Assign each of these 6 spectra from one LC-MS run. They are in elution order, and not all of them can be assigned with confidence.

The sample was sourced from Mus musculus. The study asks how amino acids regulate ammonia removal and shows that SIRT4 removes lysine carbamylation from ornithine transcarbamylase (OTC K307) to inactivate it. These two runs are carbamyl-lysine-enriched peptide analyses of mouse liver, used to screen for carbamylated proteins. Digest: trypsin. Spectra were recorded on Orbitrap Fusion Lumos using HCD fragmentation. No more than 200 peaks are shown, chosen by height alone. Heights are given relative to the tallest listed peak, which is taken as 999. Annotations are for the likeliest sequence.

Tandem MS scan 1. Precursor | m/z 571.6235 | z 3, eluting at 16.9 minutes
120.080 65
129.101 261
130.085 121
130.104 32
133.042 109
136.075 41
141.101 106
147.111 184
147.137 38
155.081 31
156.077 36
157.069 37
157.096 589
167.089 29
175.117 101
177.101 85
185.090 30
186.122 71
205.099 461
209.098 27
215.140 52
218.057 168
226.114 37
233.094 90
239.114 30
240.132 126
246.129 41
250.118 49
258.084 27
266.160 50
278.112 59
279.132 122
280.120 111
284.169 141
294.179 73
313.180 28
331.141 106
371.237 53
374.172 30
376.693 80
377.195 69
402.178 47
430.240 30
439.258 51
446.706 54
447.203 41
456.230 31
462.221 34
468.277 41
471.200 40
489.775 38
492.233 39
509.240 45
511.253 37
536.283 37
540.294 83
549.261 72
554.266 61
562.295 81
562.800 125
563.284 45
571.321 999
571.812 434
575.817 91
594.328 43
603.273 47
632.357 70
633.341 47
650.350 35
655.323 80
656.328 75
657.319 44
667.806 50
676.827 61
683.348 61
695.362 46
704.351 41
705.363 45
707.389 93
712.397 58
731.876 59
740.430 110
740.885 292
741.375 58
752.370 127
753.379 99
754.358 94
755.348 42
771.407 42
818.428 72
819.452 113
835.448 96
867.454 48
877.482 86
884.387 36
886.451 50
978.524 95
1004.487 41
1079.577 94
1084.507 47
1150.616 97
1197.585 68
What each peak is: y_1 at 147.111, y_2 at 284.169, y_6 at 740.430, y_7 at 877.482, y_7(2+) at 439.258, y_8 at 978.524, y_8(2+) at 489.775, y_9 at 1079.577, y_9(2+) at 540.294, y_10 at 1150.616, y_10(2+) at 575.817, y_11(2+) at 632.357, y_13(2+) at 740.885, b_2 at 233.094, y_1-H2O at 129.101, y_1-NH3 at 130.085, y_2-H2O at 266.160, y_7-H2O(2+) at 430.240, y_13-H2O(2+) at 731.876, a_2 at 205.099, internal GC(cam)L at 331.141, internal GC(cam)LA at 402.178, imm C(cam) at 133.042, y_1-H2O iso1 at 130.104
Rank 1: TMGC(cam)LATTHSK(cam)AIHK
Confidence: favoured, 70%
Competing matches: anything else (outside chance, 30%)

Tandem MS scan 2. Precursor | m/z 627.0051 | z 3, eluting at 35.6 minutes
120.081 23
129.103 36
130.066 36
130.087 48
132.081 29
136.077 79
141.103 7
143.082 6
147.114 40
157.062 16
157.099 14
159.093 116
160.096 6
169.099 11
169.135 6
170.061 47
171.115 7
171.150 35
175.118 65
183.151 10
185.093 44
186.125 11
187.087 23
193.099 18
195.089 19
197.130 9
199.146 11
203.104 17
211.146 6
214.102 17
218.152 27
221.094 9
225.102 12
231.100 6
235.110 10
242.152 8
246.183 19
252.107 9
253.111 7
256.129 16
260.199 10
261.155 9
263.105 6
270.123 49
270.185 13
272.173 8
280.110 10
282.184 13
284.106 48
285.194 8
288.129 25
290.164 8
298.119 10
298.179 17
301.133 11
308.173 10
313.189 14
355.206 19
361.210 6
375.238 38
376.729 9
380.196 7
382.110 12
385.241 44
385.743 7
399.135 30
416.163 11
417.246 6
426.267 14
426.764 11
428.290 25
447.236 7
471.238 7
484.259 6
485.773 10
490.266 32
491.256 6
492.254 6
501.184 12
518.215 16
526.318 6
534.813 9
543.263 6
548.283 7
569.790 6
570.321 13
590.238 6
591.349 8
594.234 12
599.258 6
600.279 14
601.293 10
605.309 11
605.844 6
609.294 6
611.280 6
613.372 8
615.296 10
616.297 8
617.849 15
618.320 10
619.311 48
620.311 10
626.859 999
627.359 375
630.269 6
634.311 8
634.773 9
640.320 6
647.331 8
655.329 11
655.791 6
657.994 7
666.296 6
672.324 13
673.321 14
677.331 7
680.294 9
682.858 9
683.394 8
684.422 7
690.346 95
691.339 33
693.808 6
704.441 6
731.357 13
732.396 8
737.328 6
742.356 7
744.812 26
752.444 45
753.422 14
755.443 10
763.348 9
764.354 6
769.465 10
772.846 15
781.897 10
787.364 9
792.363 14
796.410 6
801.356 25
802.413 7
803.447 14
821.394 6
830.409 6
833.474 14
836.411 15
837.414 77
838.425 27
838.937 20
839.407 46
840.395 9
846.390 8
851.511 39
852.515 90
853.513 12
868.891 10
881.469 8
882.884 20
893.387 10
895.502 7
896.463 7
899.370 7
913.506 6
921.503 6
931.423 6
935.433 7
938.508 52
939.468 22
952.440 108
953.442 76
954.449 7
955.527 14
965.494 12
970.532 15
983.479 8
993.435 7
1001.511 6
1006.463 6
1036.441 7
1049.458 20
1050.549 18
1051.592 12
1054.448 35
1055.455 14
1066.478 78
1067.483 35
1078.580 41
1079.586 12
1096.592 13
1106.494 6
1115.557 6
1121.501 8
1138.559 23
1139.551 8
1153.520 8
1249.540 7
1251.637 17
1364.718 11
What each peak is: y_1 at 147.114, y_2 at 246.183, y_3 at 361.210, y_5 at 655.329, y_6 at 742.356, y_7 at 839.407, y_9 at 1138.559, y_9(2+) at 569.790, y_10 at 1251.637, y_11 at 1364.718, y_11(2+) at 682.858, y_12(2+) at 732.396, y_14(2+) at 803.447, b_2 at 203.104, y_1-H2O at 129.103, y_1-NH3 at 130.087, y_7-H2O at 821.394, y_8-H2O at 935.433, b_2-H2O at 185.093, b_3-H2O at 256.129, imm Y at 136.077
Rank 1: TTAAAVILK(cam)NPSYMDVK
Confidence: uncertain, 40%
Competing matches: anything else (uncertain, 60%)

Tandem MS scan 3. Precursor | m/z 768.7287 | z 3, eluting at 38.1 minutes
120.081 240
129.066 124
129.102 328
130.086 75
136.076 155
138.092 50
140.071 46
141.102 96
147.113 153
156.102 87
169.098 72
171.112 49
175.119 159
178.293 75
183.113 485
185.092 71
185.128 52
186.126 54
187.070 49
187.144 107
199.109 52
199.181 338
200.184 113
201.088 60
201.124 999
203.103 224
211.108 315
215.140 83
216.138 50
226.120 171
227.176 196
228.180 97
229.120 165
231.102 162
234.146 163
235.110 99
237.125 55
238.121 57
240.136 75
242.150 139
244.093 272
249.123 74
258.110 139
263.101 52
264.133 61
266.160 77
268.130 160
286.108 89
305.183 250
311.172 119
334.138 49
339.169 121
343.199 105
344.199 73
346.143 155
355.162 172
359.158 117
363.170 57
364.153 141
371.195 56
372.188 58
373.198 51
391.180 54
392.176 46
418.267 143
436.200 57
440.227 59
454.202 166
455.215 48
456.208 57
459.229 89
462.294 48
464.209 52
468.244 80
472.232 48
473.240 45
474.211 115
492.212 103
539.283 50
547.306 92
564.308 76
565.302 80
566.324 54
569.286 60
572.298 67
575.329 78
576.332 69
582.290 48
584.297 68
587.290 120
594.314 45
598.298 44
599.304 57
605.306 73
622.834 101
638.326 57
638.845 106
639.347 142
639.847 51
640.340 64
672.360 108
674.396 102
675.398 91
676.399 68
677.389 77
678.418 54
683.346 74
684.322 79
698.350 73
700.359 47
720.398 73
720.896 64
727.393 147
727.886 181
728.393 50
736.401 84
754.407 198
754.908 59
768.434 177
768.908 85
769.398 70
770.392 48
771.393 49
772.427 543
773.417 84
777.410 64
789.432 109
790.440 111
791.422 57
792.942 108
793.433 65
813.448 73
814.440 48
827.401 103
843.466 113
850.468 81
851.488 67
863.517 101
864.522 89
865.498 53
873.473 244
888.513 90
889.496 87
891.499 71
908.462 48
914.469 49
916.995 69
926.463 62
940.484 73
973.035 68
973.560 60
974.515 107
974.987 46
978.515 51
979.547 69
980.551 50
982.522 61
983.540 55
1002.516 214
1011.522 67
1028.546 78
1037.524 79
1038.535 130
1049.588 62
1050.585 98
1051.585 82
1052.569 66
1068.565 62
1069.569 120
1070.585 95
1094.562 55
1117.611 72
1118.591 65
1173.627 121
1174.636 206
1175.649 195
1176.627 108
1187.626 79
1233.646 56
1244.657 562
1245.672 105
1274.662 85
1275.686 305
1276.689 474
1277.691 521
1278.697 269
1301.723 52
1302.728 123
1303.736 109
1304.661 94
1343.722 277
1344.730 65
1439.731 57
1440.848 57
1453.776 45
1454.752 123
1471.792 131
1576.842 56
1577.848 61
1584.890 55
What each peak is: y_1 at 147.113, y_2 at 234.146, y_3 at 305.183, y_4 at 418.267, y_5 at 547.306, y_7 at 772.427, y_8 at 873.473, y_9 at 1002.516, y_10 at 1187.626, y_10(2+) at 594.314, y_11 at 1244.657, y_11(2+) at 622.834, y_12 at 1343.722, y_12(2+) at 672.360, y_13 at 1471.792, y_13(2+) at 736.401, y_14 at 1584.890, y_14(2+) at 792.942, y_15(2+) at 843.466, y_16(2+) at 916.995, y_17(2+) at 974.515, y_19(2+) at 1038.535, b_2 at 229.120, y_1-H2O at 129.102, y_1-NH3 at 130.086, y_2-H2O at 216.138, y_7-H2O at 754.407, y_13-H2O at 1453.776, y_13-NH3 at 1454.752, y_13-H2O(2+) at 727.393, y_13-NH3(2+) at 727.886, b_2-H2O at 211.108, b_3-H2O at 268.130, b_4-H2O at 339.169, b_5-H2O at 454.202, a_2 at 201.124, internal GA at 129.066, internal TP-CO at 171.112, internal IA at 185.128, internal AD at 187.070, internal TI-CO at 187.144, internal TP at 199.109, internal TI at 215.140, internal PQ at 226.120, internal IQ at 242.150, internal GAD at 244.093, internal FT at 249.123, internal QE at 258.110, internal TIQ at 343.199, internal DFT-H2O at 346.143, internal PQE at 355.162, internal DFT at 364.153, internal QEI at 371.195, internal GK(cam)E at 372.188, internal ETPQ at 456.208, internal GK(cam)ET at 473.240, internal PQEIA at 539.283, imm F at 120.081, y_13-NH3(2+) iso1 at 728.393, y_12 iso1 at 1344.730
Rank 1: EVGADFTIQVGK(cam)ETPQEIASK
Confidence: probable, 90%
Competing matches: n/a
Molecular formula: C100H162N26O36; Monoisotopic mass: 2303.1645 Da; From protein: Sorbitol dehydrogenase (Sord, Q64442)

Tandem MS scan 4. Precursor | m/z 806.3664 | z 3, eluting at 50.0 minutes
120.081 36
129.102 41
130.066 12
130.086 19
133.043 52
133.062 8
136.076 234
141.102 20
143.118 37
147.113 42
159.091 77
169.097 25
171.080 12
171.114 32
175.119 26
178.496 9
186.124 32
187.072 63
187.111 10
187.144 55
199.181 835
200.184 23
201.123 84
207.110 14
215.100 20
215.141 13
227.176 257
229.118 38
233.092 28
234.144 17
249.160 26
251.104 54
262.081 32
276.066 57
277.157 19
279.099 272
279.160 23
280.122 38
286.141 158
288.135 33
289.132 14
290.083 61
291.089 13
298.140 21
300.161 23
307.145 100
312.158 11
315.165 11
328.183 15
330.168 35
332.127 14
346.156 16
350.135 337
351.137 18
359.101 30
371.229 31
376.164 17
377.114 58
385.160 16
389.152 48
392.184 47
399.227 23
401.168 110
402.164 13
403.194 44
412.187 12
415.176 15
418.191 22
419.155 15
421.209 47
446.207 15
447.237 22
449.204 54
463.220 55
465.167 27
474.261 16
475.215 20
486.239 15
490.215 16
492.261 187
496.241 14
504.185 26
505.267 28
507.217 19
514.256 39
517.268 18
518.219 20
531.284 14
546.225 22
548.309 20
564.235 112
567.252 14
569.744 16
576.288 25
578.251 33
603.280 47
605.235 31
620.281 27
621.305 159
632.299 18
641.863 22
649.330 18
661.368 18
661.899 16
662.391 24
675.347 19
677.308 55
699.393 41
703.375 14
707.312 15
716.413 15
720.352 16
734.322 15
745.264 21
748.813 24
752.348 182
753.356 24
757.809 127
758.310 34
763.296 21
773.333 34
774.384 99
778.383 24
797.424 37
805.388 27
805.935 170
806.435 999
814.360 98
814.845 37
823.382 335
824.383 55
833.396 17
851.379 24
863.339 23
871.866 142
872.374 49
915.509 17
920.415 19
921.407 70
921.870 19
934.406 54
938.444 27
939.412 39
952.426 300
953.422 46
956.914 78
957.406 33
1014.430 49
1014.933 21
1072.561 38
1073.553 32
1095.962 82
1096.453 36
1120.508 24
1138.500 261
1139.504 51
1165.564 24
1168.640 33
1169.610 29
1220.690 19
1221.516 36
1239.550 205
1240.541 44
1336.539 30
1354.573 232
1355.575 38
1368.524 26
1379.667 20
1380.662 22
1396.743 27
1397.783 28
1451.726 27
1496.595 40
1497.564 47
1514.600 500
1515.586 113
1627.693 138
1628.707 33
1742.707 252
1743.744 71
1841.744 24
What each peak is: y_1 at 147.113, y_2 at 307.145, y_3 at 492.261, y_4 at 621.305, y_5 at 752.348, y_6 at 823.382, y_7 at 952.426, y_8 at 1138.500, y_9 at 1239.550, y_9(2+) at 620.281, y_10 at 1354.573, y_11 at 1514.600, y_11(2+) at 757.809, y_12 at 1627.693, y_12(2+) at 814.360, y_13 at 1742.707, y_13(2+) at 871.866, y_14(2+) at 921.407, y_15(2+) at 956.914, y_16(2+) at 1014.430, y_17(2+) at 1095.962, b_2 at 227.176, b_4 at 505.267, y_1-H2O at 129.102, y_1-NH3 at 130.086, y_2-H2O at 289.132, y_6-H2O(2+) at 403.194, y_7-H2O at 934.406, y_11-H2O at 1496.595, y_11-H2O(2+) at 748.813, a_2 at 199.181, internal AV-CO at 143.118, internal AV at 171.114, internal DA at 187.072, internal DI-CO at 201.123, internal DI at 229.118, internal IY-CO at 249.160, internal YD-CO at 251.104, internal C(cam)D at 276.066, internal IY at 277.157, internal YD at 279.099, internal DAV at 286.141, internal TW at 288.135, internal EK(cam) at 315.165, internal EAM at 332.127, internal K(cam)C(cam) at 346.156, internal YDA at 350.135, internal C(cam)DT-H2O at 359.101, internal C(cam)DT at 377.114, internal DIC(cam) at 389.152, internal IYD at 392.184, internal AVDI at 399.227, internal DAVD at 401.168, internal MEK(cam) at 446.207, internal YDAV at 449.204, internal IYDA at 463.220, imm C(cam) at 133.043, imm Y at 136.076, imm W at 159.091, a_2 iso1 at 200.184, internal YDA iso1 at 351.137, y_5 iso1 at 753.356, y_11(2+) iso1 at 758.310, y_6 iso1 at 824.383, y_13(2+) iso1 at 872.374, y_7 iso1 at 953.422, y_16(2+) iso1 at 1014.933, y_8 iso1 at 1139.504, y_10 iso1 at 1355.575, y_12 iso1 at 1628.707
Rank 1: LIYDAVDIC(cam)DTWEAMEK(cam)C(cam)K
Confidence: probable, 90%
Competing matches: n/a
Molecular formula: C104H161N25O35S3; Monoisotopic mass: 2416.0749 Da; From protein: Estradiol 17 beta-dehydrogenase 5 (Akr1c6, P70694)

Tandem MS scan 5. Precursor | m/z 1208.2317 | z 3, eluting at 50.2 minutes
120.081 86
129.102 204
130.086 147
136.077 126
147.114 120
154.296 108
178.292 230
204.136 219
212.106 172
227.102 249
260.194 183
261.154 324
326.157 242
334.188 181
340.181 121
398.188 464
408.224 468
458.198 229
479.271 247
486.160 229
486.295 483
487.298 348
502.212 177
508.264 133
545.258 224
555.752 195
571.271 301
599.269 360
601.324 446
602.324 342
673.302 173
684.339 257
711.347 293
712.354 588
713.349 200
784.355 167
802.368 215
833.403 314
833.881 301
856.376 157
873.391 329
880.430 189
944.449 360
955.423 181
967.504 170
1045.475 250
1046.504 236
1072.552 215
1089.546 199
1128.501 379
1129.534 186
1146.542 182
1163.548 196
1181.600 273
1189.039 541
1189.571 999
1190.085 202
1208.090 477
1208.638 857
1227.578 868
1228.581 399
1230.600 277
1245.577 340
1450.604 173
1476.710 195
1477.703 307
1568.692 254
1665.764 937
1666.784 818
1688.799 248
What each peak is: y_1 at 147.114, y_2 at 204.136, y_3 at 261.154, y_4 at 408.224, y_5 at 479.271, y_7 at 711.347, y_11 at 1230.600, y_12(2+) at 684.339, y_15(2+) at 833.881, y_21(2+) at 1189.571, b_3 at 398.188, b_4 at 545.258, b_5 at 673.302, b_6 at 802.368, b_7 at 873.391, b_8 at 944.449, b_9 at 1045.475, b_10 at 1146.542, b_11 at 1245.577, y_1-H2O at 129.102, y_1-NH3 at 130.086, b_3-CH4SO at 334.188, b_6-H2O at 784.355, b_7-NH3 at 856.376, b_8-CH4SO at 880.430, b_10-H2O at 1128.501, b_11-CH4SO at 1181.600, b_11-H2O at 1227.578, b_15-CH4SO at 1666.784, internal PPM at 326.157, internal PPMC(cam)L at 599.269, internal PPMC(cam)LL at 712.354, imm F at 120.081, imm Y at 136.077, b_11-H2O iso1 at 1228.581
Rank 1: M(ox)LHFQEAATTVPPMC(cam)LLPN(deam)SHYEQVMTAFGGK
Confidence: uncertain, 55%
Competing matches: M(ox)LHFQEAATTVPPMC(cam)LLPNSHYEQVMTAFGGK at M+1 (outside chance, 30%); anything else (outside chance, 15%)
From protein: 2-hydroxyacyl-CoA lyase 1 (Hacl1, Q9QXE0)

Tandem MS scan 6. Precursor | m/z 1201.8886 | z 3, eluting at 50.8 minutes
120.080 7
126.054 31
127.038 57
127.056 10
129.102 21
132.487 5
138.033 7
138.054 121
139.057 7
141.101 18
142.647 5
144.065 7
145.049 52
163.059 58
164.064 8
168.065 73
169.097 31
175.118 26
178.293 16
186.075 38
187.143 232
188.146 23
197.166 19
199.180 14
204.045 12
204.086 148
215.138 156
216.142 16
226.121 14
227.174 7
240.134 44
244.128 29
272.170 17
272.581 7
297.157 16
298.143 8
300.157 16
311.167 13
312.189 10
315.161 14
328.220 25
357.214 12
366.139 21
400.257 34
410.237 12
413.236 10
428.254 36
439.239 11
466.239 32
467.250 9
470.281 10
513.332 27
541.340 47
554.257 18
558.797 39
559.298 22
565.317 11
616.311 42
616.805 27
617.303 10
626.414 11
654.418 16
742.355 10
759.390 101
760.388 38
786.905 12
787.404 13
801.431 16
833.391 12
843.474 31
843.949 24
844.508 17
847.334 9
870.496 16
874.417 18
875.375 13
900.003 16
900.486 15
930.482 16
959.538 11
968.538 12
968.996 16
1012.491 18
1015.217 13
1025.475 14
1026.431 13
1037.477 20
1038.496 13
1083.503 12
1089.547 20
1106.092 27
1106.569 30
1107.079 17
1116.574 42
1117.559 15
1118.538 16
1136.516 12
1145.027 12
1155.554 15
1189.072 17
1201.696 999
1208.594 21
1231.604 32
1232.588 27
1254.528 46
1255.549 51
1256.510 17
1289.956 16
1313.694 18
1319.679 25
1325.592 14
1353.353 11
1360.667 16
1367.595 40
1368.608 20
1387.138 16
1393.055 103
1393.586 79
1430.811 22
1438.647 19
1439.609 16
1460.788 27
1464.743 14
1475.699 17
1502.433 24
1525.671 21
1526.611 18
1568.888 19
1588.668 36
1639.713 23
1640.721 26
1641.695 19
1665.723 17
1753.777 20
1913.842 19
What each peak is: y_1 at 175.118, y_3 at 466.239, y_4 at 565.317, y_6 at 759.390, y_7 at 874.417, y_8 at 1037.477, y_10 at 1254.528, y_11 at 1367.595, y_12 at 1438.647, y_13 at 1525.671, y_14 at 1639.713, b_2 at 244.128, b_3 at 315.161, b_4 at 428.254, b_5 at 541.340, b_6 at 654.418, b_8 at 870.496, y_6-NH3 at 742.355, b_2-H2O at 226.121, b_3-H2O at 297.157, b_3-NH3 at 298.143, b_4-H2O at 410.237, b_29-NH3(2+) at 1641.695, a_4 at 400.257, imm F at 120.080, y_6 iso1 at 760.388, y_11 iso1 at 1368.608, y_14 iso1 at 1640.721
Rank 1: KDAILLTDAFDFSDHC(cam)LNSALGC(cam)YDGHVYQR at M+2
Confidence: favoured, 80%
Competing matches: KDAILLTDAFDFSDHC(cam)LN(deam)SALGC(cam)YDGHVYQR at M+1 (outside chance, 15%)
From protein: Peroxisomal acyl-coenzyme A oxidase 2 (Acox2, Q9QXD1)